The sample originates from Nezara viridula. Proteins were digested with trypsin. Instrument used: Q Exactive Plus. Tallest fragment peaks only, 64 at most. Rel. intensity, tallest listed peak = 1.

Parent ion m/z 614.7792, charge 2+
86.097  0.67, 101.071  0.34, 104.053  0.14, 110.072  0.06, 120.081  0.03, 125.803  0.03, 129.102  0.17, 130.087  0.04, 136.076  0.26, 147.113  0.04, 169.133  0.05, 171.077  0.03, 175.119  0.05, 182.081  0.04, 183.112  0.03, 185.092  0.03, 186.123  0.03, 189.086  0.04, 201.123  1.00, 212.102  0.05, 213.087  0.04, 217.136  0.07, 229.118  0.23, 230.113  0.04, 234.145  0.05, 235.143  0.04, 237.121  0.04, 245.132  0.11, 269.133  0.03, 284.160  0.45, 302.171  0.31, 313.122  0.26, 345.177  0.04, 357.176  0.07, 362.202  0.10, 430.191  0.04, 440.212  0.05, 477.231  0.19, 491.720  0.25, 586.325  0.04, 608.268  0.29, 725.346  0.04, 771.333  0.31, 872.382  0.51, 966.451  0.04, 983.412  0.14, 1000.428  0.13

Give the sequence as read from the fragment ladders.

Precursor: m/z 614.7792; charge: 2+; neutral mass: 1227.544 Da.

y ions, from the C-terminus, starting at water plus a proton (19.018):
y1 147.113: +128.095 = K
y2 234.145: +87.032 = S
y3 362.202: +128.057 = Q
y4 477.231: +115.029 = D
y5 608.268: +131.037 = M
y6 771.333: +163.065 = Y
y7 872.382: +101.049 = T
y8 1000.428: +128.046 = Q
The gap from the last y ion to the whole peptide (MH+) is 228.12, which corresponds to a gap consistent with D + L/I, or E + V

For the b series, read from the N-terminus and start from a proton (1.007):
b2 229.118: +228.111 = a gap consistent with D + L/I, or E + V, or M + P
b3 357.176: +128.058 = Q

So far the sequence reads <228.111>QTYMDQSK, with masses in place of the unread parts.

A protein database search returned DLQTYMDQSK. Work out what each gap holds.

The gap of 228.111 is DL, calculated 228.111.
Its calculated mass is 1227.544 Da, and the precursor gives 1227.544.

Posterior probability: 0.99
Peak identities: imm(L/I) 86.097, imm(Q) 101.071, imm(M) 104.053, y1-18 129.102, y1-17 130.087, imm(Y) 136.076, y1 147.113, a2 201.123, internal-QT-18 212.102, b2 229.118, internal-QT 230.113, y2 234.145, y3-17 345.177, b3 357.176, y3 362.202, b4-18 440.212, y4 477.231, y8-18^2 491.720, y5 608.268, y6 771.333, y7 872.382, y8-17 983.412, y8 1000.428